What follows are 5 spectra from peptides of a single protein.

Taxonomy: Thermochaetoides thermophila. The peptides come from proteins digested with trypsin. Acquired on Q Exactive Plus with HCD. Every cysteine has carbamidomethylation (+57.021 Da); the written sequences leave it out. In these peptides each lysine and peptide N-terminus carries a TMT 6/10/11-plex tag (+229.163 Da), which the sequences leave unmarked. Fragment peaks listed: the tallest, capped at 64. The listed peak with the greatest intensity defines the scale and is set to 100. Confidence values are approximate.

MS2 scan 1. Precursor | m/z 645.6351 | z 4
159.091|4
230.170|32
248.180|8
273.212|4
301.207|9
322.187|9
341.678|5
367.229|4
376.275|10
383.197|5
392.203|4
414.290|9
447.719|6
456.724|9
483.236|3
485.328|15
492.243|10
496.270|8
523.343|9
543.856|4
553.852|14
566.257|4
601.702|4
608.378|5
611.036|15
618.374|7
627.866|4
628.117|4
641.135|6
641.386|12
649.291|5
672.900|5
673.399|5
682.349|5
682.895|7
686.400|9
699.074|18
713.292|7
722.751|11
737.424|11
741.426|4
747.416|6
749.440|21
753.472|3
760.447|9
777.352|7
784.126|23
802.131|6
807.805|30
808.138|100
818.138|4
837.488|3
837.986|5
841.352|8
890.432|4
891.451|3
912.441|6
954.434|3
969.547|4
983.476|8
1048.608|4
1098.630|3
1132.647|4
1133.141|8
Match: ALAPFKEEEKPEFK
ID confidence: 99%
Ions assigned:
whole tag	230.170
a1	273.212
b1	301.207
y1	376.275
b2	414.290
b3	485.328
y2	523.343
b6++	543.856
y5++	553.852
b7++	608.378
b10+++	611.036
y6++	618.374
p-H2O++++	641.135
p-NH3++++	641.386
b8++	672.900
b8++ isotope	673.399
y7++	682.895
b12+++	686.400
y11+++	699.074
y12+++	722.751
b9++	737.424
y8++	747.416
y4	749.440
y13+++	760.447

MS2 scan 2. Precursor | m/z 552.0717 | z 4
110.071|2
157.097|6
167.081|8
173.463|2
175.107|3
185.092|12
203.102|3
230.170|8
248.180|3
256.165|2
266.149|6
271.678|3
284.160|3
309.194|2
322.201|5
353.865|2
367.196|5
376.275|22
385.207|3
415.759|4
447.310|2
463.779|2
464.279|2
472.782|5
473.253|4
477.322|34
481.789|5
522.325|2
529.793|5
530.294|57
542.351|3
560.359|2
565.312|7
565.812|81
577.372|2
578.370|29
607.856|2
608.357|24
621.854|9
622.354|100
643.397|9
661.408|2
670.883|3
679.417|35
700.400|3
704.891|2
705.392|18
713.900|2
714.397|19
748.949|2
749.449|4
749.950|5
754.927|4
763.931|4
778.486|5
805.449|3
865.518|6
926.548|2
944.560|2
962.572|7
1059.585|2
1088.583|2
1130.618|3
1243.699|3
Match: GADKNDAIPSVTTTK
ID confidence: 99%
Ions assigned:
internal PS-CO	157.097
internal PS-H2O	167.081
internal TT-CO	175.107
internal PS	185.092
internal TT	203.102
whole tag	230.170
internal PSV-H2O	266.149
internal PSV	284.160
y1	376.275
internal PSVT	385.207
b4++	415.759
b5-H2O++	463.779
b5-H2O++ isotope	464.279
b5++	472.782
b3	473.253
y2	477.322
y7++	481.789
b6++	530.294
y3-H2O	560.359
b7++	565.812
y3	578.370
b8++	622.354
y4-H2O	661.408
b9++	670.883
y4	679.417
b10-H2O++	705.392
b10++	714.397
b11-H2O++	754.927
b11++	763.931
y5	778.486
b12-H2O++	805.449
y6	865.518
b5-H2O	926.548
b5	944.560
y7	962.572
b6	1059.585
b7	1130.618
b8	1243.699

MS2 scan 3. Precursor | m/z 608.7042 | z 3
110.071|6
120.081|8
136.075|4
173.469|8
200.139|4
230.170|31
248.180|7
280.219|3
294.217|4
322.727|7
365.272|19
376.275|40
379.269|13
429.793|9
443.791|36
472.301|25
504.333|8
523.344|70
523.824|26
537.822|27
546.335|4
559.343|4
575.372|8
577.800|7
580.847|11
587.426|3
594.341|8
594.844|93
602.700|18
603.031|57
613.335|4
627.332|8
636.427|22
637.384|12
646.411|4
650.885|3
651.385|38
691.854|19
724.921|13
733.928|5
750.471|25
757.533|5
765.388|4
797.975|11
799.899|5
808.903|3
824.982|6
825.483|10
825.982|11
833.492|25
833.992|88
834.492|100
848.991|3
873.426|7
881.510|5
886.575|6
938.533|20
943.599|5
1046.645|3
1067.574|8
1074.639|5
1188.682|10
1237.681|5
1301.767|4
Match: KGIEGMNIFK
ID confidence: 99%
Ions assigned:
F immonium	120.081
whole tag	230.170
b1++	294.217
b2++	322.727
y1	376.275
b3++	379.269
b4++	443.791
b5++	472.301
y2	523.344
b6++	537.822
b1	587.426
b7++	594.844
p-H2O+++	602.700
p-NH3+++	603.031
y3	636.427
b8++	651.385
b9++	724.921
y4	750.471
b3	757.533
y5	881.510
b4	886.575
y6	938.533
b5	943.599
a6	1046.645
y7	1067.574
b6	1074.639
b7	1188.682
y9	1237.681
b8	1301.767

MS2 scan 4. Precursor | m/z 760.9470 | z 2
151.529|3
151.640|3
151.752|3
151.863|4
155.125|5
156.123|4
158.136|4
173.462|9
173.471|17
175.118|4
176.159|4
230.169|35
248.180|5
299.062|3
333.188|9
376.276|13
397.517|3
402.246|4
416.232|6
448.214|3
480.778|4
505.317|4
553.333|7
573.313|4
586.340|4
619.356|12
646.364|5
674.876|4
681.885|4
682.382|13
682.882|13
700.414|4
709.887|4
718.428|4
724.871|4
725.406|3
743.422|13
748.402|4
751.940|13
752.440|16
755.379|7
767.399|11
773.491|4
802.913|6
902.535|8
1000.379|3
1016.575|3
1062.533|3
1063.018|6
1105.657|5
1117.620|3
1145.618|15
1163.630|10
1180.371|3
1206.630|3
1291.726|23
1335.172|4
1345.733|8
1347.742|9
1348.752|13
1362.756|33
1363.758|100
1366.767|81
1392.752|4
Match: GEKENEK
ID confidence: 95%
Ions assigned:
whole tag	230.169
y1	376.276
b2	416.232
y2	505.317
y5++	553.333
b6++	573.313
y3	619.356
y4	748.402
p-H2O++	751.940
p-NH3++	752.440
b3	773.491
b4	902.535
b5	1016.575
y5	1105.657
a6	1117.620
b6	1145.618

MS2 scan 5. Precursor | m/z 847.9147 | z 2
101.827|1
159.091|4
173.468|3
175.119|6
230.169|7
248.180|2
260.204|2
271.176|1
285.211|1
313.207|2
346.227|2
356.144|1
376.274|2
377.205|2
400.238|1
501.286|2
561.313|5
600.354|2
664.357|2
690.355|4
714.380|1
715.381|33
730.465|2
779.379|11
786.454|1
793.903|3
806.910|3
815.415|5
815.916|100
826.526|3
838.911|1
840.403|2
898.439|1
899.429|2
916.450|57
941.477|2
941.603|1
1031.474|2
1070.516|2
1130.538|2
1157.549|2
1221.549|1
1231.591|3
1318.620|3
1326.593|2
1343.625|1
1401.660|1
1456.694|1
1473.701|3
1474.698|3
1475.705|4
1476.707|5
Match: M(+15.99)STVDPEESWLR
ID confidence: 99%
Ions assigned:
W immonium	159.091
y1	175.119
whole tag	230.169
y2-NH3	271.176
internal PEE	356.144
b1	377.205
b2-CH4SO	400.238
b3-CH4SO	501.286
y4	561.313
b4-CH4SO	600.354
b4	664.357
y5	690.355
b5-CH4SO	715.381
b5	779.379
p-CH4SO++	815.916
p-H2O++	838.911
y7-H2O	898.439
y7-NH3	899.429
y7	916.450
b7-CH4SO	941.477
y8	1031.474
b8-CH4SO	1070.516
y9	1130.538
b9-CH4SO	1157.549
b9	1221.549
y10	1231.591
y11	1318.620
b10-CH4SO	1343.625

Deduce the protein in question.
Chitin synthase (CTHT_0051660, G0SDG1, Chaetomium thermophilum).

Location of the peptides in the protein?
MSTVDPEESWLR (103-114), KGIEGMNIFK (468-477), GADKNDAIPSVTTTK (763-777), GEKENEK (778-784), ALAPFKEEEKPEFK (807-820).

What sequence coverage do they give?
That is 58 of 904 residues, so 6%.